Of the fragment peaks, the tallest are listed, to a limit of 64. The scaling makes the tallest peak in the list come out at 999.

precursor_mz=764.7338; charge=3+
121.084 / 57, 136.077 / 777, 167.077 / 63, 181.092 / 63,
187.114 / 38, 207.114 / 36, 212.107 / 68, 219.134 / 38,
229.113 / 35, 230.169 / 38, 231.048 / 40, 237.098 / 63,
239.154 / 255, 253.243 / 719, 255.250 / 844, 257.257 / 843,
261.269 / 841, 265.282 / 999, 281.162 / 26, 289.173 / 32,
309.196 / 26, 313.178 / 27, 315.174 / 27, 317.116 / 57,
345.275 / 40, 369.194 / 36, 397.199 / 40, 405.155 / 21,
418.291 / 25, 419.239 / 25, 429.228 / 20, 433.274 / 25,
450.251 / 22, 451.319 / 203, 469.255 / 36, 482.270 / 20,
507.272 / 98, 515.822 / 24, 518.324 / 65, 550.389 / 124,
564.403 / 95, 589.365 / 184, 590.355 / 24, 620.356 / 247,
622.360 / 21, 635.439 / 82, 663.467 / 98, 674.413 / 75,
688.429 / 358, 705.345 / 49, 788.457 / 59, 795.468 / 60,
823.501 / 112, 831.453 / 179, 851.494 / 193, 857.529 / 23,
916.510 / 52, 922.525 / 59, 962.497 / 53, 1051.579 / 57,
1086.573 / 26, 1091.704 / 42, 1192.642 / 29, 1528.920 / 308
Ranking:
* [TMTpro]-SDIPNMFVDSSC[Carbamidomethyl]ALK[TMTpro] | 0.90
Chemical formula: C87[13C]14H164N20[15N]4O31S2
Calculated mass: 2291.1787 Da
Precursor error: +0.4 ppm
Share of listed intensity explained: 11%
Bond coverage: 8 of 14
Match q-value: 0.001
Measured neutral mass: 2291.180 Da
Cleavage: one end was not made by the enzyme
Order not fixed by the main ion series: S1-D2, P4-N5, F7-S11
Labelled peaks: 451.319 = y1; 564.403 = y2; 635.439 = y3; 795.468 = y4; 507.272 = b2; 620.356 = b3; 831.453 = b5; 962.497 = b6

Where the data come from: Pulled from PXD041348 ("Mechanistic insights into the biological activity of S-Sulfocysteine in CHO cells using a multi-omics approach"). Sample organism: Cricetulus griseus. Sample conditions: run type: fraction series; strain: CHO-K1 GS; material: cells; extract: tryptic peptides, high pH reversed-phase fraction; fraction: fraction 3. Digestion was done with trypsin. MS instrument: timsTOF Pro.